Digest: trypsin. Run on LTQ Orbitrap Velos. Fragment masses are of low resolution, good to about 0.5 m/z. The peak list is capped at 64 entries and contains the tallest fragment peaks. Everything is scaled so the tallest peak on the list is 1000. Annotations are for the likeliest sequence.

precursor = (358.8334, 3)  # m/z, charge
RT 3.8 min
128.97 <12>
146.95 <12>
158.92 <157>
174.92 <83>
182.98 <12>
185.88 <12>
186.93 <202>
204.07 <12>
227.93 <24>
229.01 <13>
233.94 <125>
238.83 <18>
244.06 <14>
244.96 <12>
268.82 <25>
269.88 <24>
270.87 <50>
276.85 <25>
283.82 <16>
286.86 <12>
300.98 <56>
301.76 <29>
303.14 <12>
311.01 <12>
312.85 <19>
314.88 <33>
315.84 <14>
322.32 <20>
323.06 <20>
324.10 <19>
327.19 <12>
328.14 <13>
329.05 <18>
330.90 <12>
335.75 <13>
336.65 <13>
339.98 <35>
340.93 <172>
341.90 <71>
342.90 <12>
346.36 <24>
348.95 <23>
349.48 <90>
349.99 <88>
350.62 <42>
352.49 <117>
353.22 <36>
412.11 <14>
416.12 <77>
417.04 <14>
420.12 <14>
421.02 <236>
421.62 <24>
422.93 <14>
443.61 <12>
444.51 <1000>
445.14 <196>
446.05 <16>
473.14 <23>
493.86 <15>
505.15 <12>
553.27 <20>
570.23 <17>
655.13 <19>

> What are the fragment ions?
y8²⁺ 444.51, b8²⁺ 421.02, b2 186.93, a2 158.92, y2 233.94, y3²⁺ 174.92, y3 348.95

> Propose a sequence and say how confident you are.
SVIHCDADSK
Estimated confidence: 95%
Not ruled out: n/a